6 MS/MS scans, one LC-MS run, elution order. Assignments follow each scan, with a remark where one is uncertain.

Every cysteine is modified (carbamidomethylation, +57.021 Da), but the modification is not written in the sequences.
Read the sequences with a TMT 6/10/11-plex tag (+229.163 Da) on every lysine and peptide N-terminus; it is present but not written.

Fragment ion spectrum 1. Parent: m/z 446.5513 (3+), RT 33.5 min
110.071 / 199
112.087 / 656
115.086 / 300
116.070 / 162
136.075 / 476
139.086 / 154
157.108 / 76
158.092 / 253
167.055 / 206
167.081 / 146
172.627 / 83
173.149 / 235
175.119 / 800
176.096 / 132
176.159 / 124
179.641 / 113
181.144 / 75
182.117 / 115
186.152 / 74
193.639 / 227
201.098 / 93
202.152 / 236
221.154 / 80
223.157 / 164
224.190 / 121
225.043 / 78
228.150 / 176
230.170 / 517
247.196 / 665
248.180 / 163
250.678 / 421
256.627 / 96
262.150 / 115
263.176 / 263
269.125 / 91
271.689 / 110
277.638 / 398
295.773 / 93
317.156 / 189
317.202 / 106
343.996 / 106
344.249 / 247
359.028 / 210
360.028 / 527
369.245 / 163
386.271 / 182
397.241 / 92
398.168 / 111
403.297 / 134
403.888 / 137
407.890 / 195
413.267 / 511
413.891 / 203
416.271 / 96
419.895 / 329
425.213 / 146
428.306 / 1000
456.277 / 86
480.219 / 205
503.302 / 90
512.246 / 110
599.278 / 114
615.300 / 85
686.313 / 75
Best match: RS[Phospho]VSSSSYR (confidence 0.70); alternatively RSVS[Phospho]SSSYR (confidence 0.25)
Too few site-determining ions to place the modification firmly.
Fragment matches (first sequence): 112.087 imm. R-NH3; 136.075 imm. Y; 157.108 y1-H2O; 158.092 y1-NH3; 175.119 y1; 193.639 b1^2+; 228.150 b2-H3PO4^2+; 230.170 whole tag; 256.627 y4^2+; 386.271 b1; 413.891 prec-H3PO4^3+; 425.213 y3; 512.246 y4; 599.278 y5; 686.313 y6

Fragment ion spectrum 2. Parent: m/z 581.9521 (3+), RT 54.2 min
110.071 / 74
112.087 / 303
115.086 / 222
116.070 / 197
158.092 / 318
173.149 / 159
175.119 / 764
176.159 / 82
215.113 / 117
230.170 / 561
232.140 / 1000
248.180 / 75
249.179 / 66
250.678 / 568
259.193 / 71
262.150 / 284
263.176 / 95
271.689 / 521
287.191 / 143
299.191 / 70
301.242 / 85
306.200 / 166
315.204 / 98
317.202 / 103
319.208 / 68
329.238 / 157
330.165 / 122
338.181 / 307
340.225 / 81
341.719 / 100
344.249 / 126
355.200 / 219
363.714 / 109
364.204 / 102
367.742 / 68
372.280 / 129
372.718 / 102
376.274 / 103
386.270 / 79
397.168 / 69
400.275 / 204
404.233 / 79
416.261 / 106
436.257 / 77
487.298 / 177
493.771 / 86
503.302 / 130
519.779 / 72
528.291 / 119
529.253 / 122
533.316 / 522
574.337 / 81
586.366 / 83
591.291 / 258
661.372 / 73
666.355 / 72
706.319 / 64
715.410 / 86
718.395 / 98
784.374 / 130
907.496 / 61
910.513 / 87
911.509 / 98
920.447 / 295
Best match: RRSN[Deamidated]T[Phospho]LDIMDGR (confidence 0.60); alternatively RRS[Phospho]NTLDIMDGR picked at isotope +1 (confidence 0.05); alternatively something else (confidence 0.35)
Fragment matches (first sequence): 112.087 imm. R-NH3; 158.092 y1-NH3; 175.119 y1; 215.113 y2-NH3; 230.170 whole tag; 232.140 y2; 263.176 b2-NH3^2+; 271.689 b2^2+; 306.200 b3-H2O^2+; 315.204 b3^2+; 363.714 b4-H2O^2+; 364.204 b4-NH3^2+; 372.718 b4^2+; 386.270 b1; 528.291 b7-H3PO4^2+; 591.291 y5; 706.319 y6

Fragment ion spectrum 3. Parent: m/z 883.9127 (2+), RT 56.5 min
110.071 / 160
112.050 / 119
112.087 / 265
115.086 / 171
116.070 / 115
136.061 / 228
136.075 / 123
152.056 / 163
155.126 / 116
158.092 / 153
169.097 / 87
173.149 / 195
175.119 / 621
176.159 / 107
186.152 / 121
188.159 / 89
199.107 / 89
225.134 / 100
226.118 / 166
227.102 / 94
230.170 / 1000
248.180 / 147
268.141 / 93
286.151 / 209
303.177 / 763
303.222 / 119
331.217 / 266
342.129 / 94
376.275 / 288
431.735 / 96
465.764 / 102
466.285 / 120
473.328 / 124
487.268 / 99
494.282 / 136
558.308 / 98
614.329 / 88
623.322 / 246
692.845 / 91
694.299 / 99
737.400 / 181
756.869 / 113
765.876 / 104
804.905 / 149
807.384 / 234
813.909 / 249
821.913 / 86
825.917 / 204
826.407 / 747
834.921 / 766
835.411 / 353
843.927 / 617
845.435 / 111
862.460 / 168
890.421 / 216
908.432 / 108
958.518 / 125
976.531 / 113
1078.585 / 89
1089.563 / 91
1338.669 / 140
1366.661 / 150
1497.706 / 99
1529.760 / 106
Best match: TYERT[Phospho]LMMEQR (confidence 0.99)
Fragment matches: 112.087 imm. R-NH3; 136.075 imm. Y; 158.092 y1-NH3; 175.119 y1; 230.170 whole tag; 286.151 y2-NH3; 303.177 y2; 303.222 a1; 331.217 b1; 431.735 b5-H3PO4^2+; 466.285 a2; 494.282 b2; 623.322 b3; 694.299 y5; 807.384 y6; 834.921 prec-H3PO4^2+; 862.460 b5-H3PO4; 890.421 y7-H3PO4; 1366.661 b9-H3PO4

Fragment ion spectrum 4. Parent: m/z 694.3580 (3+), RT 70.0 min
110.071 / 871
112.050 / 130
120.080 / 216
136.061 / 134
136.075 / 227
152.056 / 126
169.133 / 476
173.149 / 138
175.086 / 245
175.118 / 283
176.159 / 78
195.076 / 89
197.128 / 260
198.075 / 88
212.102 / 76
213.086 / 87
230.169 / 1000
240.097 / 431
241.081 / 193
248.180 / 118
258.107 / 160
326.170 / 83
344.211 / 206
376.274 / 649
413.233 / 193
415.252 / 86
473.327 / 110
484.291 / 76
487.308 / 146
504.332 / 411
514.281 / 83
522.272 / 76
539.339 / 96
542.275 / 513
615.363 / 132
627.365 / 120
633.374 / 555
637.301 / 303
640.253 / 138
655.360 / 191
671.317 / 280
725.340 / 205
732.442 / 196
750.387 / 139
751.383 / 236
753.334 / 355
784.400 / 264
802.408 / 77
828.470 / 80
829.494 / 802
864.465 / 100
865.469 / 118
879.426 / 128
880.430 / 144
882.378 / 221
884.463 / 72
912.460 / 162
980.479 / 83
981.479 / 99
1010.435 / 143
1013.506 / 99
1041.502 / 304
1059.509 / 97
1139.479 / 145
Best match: NS[Phospho]EIEQEIPVEQK (confidence 0.99)
Fragment matches: 169.133 internal-PV-CO; 197.128 internal-PV; 230.169 whole tag; 240.097 internal-EQ-H2O; 258.107 internal-EQ; 326.170 internal-PVE; 344.211 b1; 376.274 y1; 413.233 b2-H3PO4; 415.252 y5^2+; 487.308 y2-NH3; 504.332 y2; 542.275 b3-H3PO4; 615.363 y3-H2O; 633.374 y3; 640.253 b3; 655.360 b4-H3PO4; 725.340 a4; 732.442 y4; 753.334 b4; 784.400 b5-H3PO4; 829.494 y5; 882.378 b5; 912.460 b6-H3PO4; 1010.435 b6; 1041.502 b7-H3PO4; 1139.479 b7

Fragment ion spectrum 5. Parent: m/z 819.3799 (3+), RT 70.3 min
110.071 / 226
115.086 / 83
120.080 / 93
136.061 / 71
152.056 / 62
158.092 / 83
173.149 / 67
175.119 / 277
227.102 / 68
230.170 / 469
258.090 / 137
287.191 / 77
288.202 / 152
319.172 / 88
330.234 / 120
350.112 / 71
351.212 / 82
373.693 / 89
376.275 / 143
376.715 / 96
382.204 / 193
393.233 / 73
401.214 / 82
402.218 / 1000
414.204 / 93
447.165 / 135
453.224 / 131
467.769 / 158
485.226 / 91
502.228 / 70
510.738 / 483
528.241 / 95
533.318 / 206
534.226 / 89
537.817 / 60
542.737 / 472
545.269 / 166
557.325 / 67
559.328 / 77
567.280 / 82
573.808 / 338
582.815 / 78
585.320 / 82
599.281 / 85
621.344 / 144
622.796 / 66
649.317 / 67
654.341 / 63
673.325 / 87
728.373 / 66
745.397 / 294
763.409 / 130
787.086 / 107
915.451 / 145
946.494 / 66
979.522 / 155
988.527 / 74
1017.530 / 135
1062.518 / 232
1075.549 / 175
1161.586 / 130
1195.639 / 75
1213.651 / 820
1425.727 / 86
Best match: GM[Oxidation]SQS[Phospho]HNDLVFLEQPEGSR (confidence 0.98)
Fragment matches: 110.071 imm. H; 120.080 imm. F; 158.092 y1-NH3; 175.119 y1; 230.170 whole tag; 287.191 b1; 319.172 y3; 485.226 b7-H3PO4^2+; 528.241 y5-NH3; 542.737 b8-H3PO4^2+; 545.269 y5; 585.320 b4-CH4SO; 599.281 b9-H3PO4^2+; 649.317 b4; 673.325 y6; 915.451 y8; 1062.518 y9; 1161.586 y10

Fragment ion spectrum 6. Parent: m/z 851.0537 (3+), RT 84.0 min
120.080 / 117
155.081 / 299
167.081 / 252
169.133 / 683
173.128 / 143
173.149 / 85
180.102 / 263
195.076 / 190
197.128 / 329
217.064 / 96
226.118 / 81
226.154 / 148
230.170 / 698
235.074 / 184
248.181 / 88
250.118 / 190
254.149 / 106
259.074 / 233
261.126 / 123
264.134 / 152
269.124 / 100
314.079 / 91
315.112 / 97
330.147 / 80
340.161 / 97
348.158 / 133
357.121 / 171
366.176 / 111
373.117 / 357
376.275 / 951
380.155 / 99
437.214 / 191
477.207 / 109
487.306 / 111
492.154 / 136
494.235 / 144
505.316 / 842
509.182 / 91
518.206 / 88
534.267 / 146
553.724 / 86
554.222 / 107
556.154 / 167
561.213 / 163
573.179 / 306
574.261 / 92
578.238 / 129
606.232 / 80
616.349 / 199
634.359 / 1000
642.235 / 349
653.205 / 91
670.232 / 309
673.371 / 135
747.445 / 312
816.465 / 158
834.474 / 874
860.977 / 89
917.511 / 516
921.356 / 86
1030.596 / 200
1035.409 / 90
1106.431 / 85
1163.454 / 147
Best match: MAGNEY[Phospho]MGFSNATFQSEK picked at isotope +1 (confidence 0.45); alternatively MAGNEY[Phospho]MGFSN[Deamidated]ATFQSEK (confidence 0.05); alternatively something else (confidence 0.50)
A deamidated peptide is hard to tell from a heavier isotope of the unmodified one.
Fragment matches (first sequence): 120.080 imm. F; 230.170 whole tag; 376.275 y1; 487.306 y2-H2O; 505.316 y2; 1106.431 b7; 1163.454 b8

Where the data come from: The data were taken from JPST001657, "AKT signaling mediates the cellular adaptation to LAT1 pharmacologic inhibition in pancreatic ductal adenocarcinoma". Sample: Homo sapiens. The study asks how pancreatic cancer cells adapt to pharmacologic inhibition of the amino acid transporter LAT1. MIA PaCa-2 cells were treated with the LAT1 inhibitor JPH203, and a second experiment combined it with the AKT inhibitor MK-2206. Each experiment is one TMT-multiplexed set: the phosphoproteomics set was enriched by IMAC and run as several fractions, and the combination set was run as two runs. Enzyme used for proteolysis: trypsin. What were the spectra measured on? Q Exactive.